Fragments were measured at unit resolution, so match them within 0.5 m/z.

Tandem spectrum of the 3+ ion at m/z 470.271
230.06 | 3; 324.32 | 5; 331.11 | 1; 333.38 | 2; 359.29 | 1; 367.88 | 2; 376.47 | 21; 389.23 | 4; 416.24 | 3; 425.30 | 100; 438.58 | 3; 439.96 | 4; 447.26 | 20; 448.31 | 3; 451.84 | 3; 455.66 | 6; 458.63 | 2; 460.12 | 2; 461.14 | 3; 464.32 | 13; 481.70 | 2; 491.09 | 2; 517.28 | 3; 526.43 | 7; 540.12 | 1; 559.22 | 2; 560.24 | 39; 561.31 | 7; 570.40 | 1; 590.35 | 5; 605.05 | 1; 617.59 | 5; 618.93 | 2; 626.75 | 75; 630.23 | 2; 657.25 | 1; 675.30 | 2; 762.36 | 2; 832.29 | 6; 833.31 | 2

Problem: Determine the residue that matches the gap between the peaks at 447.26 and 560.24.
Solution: The difference is 112.98, which corresponds to leucine or isoleucine (L/I), residue mass 113.08.

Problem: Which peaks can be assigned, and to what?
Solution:
* 324.32 = b3²⁺
* 367.88 = b4²⁺
* 376.47 = y1
* 425.30 = b5²⁺
* 447.26 = y2
* 448.31 = y2 M+1
* 464.32 = prec-H2O³⁺
* 481.70 = b6²⁺
* 517.28 = b7²⁺
* 560.24 = y3
* 561.31 = y3 M+1
* 762.36 = y5
* 832.29 = b5-NH3
* 833.31 = b5-NH3 M+1

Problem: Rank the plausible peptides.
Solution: (tmt)-TC(cam)RSDIAK(tmt) (confidence 99%)

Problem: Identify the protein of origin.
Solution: Isoleucine--tRNA ligase, cytoplasmic (ILS1, P09436), residues 1037 to 1044.

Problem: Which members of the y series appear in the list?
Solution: y1, y2, y3 and y5.